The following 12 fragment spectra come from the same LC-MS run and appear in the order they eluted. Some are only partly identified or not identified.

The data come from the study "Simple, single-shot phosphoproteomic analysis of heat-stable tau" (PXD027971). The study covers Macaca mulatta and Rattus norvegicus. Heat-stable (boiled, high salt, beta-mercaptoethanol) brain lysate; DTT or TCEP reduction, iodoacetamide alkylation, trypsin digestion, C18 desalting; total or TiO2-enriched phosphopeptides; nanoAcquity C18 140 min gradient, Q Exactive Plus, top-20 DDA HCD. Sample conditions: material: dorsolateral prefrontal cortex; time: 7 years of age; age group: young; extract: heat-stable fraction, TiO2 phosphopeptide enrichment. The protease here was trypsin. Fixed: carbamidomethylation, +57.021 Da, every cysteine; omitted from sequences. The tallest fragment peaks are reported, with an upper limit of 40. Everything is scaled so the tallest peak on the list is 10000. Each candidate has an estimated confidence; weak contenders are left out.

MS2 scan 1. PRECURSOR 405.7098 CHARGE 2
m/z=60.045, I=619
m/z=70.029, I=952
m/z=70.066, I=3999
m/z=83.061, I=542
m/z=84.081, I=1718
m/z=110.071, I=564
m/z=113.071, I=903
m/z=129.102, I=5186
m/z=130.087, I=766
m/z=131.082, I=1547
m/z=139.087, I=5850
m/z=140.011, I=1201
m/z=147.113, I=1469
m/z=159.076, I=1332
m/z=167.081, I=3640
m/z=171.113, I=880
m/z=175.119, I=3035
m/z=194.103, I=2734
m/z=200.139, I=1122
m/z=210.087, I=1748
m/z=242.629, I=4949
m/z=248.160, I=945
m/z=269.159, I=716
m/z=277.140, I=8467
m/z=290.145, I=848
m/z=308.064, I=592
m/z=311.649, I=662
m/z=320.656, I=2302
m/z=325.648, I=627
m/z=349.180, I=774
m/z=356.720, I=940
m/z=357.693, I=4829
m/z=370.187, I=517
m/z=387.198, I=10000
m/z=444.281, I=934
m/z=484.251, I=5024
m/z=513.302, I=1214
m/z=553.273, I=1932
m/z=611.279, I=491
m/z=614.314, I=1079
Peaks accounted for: no ion series assigned
Top candidate: no confident match

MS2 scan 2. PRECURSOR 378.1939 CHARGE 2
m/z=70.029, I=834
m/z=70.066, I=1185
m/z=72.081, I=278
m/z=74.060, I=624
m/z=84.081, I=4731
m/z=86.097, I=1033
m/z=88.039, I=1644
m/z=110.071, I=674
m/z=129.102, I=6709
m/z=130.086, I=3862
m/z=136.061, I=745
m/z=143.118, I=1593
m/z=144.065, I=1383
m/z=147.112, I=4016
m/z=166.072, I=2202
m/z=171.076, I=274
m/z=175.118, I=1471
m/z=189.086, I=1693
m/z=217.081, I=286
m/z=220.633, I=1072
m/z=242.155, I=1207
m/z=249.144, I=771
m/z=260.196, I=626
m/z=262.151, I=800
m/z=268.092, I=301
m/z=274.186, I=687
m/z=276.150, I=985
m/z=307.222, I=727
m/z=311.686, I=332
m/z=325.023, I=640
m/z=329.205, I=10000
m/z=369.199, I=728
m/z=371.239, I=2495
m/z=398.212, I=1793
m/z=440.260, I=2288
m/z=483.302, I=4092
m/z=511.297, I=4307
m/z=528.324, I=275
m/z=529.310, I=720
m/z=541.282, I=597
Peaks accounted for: no ion series assigned
Top candidate: no reliable match

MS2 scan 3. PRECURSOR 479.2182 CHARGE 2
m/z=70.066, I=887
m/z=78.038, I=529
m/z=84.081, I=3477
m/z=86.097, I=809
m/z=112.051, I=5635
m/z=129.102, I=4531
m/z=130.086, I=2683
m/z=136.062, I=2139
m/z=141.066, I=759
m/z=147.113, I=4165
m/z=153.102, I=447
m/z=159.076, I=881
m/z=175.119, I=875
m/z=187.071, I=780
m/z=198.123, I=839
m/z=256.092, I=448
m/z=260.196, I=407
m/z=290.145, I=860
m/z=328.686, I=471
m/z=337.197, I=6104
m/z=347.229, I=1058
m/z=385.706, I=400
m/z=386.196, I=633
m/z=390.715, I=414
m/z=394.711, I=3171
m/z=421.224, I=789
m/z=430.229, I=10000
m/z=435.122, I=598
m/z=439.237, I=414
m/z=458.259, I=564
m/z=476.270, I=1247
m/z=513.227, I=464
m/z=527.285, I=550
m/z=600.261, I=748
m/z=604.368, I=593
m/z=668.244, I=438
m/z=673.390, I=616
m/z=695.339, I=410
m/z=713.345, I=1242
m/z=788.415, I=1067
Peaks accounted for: 84.081 immonium K-NH3, 86.097 immonium L/I, 129.102 y_1-H2O, 130.086 y_1-NH3, 147.113 y_1, 159.076 a_2, 187.071 b_2, 256.092 b_3-H3PO4, 260.196 y_2, 337.197 y_6-H3PO4(2+), 347.229 y_3, 394.711 y_7-H3PO4(2+), 430.229 parent-H3PO4(2+), 458.259 y_4-H2O, 476.270 y_4, 513.227 b_5-H3PO4, 600.261 b_6-H3PO4, 604.368 y_5, 673.390 y_6-H3PO4, 713.345 b_7-H3PO4, 788.415 y_7-H3PO4
Top candidate: ADS(ph)KESLK
Confidence in the match: near certain, 99%
Also possible: none in contention

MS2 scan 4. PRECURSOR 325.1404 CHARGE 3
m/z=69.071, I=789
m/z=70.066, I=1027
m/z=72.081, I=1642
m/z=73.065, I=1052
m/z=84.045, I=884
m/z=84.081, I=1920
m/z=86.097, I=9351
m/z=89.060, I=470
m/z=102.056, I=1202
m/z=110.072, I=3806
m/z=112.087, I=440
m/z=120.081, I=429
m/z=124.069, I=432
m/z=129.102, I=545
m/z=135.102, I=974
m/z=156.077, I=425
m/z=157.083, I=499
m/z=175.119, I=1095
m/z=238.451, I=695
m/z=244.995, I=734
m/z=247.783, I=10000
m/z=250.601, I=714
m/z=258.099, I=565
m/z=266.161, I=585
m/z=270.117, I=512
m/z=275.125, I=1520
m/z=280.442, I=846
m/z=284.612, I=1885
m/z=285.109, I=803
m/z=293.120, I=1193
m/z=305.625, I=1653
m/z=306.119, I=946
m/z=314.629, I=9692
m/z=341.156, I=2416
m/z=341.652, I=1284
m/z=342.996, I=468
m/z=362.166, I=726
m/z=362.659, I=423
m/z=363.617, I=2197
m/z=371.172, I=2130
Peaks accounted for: no ion series assigned
Top candidate: no confident match

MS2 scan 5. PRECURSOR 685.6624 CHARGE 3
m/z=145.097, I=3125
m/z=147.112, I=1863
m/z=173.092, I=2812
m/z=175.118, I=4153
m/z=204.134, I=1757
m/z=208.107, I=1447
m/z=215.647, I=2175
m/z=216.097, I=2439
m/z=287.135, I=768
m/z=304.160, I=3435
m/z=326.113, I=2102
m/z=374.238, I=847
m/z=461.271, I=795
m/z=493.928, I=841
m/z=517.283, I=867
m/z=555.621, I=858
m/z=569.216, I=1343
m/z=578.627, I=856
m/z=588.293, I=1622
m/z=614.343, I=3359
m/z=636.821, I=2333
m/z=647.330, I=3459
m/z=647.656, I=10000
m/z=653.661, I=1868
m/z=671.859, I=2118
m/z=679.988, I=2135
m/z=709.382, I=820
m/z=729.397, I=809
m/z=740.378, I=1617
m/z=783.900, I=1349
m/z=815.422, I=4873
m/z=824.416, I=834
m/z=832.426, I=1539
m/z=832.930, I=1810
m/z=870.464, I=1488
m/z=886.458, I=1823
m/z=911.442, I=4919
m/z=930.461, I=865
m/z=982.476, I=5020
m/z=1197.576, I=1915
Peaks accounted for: no ion series assigned
Top candidate: unidentified

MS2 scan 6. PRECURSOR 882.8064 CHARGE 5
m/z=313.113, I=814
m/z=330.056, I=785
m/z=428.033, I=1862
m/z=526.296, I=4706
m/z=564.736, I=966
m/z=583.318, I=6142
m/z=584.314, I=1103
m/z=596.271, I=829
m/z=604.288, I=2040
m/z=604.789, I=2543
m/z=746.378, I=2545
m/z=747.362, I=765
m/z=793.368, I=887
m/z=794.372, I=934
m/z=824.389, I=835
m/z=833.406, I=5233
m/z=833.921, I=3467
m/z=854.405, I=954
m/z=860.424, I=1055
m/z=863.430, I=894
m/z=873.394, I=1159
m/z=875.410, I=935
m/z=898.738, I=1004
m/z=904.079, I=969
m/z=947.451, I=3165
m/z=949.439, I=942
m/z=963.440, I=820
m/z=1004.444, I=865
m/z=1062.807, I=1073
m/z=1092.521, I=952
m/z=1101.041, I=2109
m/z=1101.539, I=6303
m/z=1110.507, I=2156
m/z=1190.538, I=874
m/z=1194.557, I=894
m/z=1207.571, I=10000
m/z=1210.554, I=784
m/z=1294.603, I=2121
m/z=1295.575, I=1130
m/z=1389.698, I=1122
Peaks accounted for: no ion series assigned
Top candidate: unidentified

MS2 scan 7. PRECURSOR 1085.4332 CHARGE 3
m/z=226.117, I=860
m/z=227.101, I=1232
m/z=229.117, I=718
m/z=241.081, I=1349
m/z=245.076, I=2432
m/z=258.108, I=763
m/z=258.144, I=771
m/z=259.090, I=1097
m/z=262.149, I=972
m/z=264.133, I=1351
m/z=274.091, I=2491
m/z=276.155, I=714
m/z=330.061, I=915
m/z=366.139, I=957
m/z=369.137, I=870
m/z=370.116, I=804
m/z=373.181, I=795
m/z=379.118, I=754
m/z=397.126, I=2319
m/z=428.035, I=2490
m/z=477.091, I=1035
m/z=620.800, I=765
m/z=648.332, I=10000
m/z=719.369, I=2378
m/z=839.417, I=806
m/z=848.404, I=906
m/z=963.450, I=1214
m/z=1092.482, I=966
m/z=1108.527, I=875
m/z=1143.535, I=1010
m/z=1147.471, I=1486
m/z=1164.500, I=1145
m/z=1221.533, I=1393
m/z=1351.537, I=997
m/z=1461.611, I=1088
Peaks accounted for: no ion series assigned
Top candidate: not identified

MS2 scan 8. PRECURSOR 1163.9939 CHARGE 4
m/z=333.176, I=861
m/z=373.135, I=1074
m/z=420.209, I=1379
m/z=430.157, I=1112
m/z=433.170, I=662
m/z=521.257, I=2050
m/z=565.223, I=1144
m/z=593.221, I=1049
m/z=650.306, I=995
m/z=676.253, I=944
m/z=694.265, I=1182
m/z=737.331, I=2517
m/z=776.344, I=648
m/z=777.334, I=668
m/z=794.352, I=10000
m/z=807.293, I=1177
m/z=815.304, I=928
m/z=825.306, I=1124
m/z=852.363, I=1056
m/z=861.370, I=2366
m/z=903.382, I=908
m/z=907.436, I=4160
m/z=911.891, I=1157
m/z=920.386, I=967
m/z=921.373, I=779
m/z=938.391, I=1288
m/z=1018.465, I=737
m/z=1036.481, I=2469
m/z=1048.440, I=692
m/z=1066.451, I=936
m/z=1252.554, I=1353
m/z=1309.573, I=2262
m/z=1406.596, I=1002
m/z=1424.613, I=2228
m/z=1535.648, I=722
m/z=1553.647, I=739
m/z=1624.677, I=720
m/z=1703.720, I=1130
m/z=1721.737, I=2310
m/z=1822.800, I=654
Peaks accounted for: no ion series assigned
Top candidate: no peptide assigned

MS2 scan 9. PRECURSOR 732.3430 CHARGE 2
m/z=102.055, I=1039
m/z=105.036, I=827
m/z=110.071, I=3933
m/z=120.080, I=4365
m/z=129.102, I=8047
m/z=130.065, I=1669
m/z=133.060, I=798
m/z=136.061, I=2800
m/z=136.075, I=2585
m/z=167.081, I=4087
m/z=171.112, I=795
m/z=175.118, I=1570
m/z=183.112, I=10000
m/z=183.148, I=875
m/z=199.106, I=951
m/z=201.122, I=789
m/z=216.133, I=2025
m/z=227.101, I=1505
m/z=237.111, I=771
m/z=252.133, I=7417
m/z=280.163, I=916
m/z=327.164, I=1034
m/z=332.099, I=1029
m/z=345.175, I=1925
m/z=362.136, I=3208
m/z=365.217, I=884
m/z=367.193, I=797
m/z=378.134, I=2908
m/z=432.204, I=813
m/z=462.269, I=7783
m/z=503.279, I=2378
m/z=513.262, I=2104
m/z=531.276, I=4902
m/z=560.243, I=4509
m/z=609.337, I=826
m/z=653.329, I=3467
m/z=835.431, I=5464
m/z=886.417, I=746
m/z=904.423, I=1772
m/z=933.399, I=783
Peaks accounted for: no ion series assigned
Top candidate: not identified

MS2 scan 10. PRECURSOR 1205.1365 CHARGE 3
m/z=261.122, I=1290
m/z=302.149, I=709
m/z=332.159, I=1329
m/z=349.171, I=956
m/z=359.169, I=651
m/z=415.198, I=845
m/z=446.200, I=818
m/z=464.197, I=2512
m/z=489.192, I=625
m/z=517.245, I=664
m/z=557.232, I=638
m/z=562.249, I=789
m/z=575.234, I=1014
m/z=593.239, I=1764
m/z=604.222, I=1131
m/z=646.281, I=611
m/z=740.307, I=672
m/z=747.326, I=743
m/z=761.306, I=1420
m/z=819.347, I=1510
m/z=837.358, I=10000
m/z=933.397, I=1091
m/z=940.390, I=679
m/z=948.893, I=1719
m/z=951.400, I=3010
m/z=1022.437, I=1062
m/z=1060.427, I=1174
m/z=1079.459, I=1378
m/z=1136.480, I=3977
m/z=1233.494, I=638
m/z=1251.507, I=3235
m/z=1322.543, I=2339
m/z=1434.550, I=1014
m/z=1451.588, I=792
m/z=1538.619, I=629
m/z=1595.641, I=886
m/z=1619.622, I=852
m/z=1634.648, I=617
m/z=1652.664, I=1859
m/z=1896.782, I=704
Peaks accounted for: no ion series assigned
Top candidate: not identified

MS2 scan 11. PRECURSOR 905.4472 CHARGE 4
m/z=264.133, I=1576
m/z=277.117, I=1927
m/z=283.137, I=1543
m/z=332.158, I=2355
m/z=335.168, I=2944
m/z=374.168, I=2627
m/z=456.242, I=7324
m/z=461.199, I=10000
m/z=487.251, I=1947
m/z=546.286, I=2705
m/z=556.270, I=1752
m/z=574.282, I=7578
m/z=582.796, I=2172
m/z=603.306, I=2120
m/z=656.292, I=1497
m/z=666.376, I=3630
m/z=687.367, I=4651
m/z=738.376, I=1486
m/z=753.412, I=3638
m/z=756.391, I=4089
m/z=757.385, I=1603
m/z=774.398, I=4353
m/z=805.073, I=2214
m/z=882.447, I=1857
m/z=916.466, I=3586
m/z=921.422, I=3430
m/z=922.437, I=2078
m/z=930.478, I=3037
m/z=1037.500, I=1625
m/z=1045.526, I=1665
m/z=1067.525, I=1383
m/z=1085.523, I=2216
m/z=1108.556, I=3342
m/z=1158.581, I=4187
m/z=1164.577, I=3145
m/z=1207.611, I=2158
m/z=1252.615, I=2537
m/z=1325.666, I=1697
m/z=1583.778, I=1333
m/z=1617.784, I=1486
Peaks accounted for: 277.117 internal FE, 283.137 internal PGQ, 332.158 b_3, 374.168 internal PFE, 456.242 y_4, 461.199 b_4, 487.251 internal PFEI, 546.286 a_5, 556.270 b_5-H2O, 574.282 b_5, 582.796 y_11(2+), 666.376 y_6, 687.367 b_6, 753.412 y_7, 756.391 b_7-H2O, 774.398 b_7, 805.073 y_23(3+), 882.447 y_8, 930.478 y_18(2+), 1045.526 y_20(2+), 1067.525 y_10, 1108.556 b_11-H3PO4, 1158.581 y_22(2+), 1164.577 y_11, 1325.666 y_26-H3PO4(2+)
Top candidate: SPFEIISPPAS(ph)PPEMVGQRVPSAPGQESPIPDPK
Confidence in the match: very likely, 90%
Also possible: none in contention

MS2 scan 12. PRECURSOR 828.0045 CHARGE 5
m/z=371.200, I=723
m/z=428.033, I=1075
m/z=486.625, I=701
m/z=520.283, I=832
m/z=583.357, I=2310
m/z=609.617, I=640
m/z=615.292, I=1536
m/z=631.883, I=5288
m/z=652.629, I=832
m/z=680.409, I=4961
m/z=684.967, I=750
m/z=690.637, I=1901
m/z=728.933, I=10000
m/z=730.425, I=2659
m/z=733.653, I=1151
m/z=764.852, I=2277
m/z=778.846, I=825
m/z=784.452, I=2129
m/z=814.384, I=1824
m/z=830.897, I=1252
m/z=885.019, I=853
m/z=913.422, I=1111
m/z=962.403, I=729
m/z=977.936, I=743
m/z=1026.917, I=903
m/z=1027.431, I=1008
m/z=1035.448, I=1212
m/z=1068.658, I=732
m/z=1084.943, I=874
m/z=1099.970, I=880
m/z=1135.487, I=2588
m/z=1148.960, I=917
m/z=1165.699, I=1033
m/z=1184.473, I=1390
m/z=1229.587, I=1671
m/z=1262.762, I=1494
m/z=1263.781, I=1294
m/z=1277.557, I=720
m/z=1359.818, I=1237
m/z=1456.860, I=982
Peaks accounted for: no ion series assigned
Top candidate: no reliable match